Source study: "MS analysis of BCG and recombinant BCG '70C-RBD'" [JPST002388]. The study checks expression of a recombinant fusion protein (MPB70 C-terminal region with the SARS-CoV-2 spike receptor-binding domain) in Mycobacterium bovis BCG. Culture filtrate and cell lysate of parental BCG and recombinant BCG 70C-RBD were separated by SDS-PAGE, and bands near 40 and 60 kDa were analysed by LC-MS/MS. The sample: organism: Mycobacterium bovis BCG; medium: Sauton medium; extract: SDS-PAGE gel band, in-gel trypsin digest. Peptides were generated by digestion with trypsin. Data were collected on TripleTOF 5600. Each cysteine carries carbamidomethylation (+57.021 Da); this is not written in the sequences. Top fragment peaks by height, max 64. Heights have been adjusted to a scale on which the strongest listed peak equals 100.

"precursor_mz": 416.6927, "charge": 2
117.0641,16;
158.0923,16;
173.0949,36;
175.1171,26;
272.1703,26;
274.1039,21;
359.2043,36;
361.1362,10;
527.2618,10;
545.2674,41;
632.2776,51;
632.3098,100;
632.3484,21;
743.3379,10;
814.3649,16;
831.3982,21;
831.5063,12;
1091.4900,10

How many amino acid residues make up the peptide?
The peptide has 8 residues.

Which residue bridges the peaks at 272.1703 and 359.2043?
The distance between the peaks is 87.0340, which fits the residue mass of serine (S), 87.0320.

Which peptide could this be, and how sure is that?
AESGESPR
Est. probability: 99%
Not ruled out: none close

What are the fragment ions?
mz,ion
158.0923,y1-NH3
173.0949,a2
175.1171,y1
272.1703,y2
274.1039,internal ESG
359.2043,y3
361.1362,internal SGES
527.2618,y5-H2O
545.2674,y5
632.3098,y6
743.3379,y7-H2O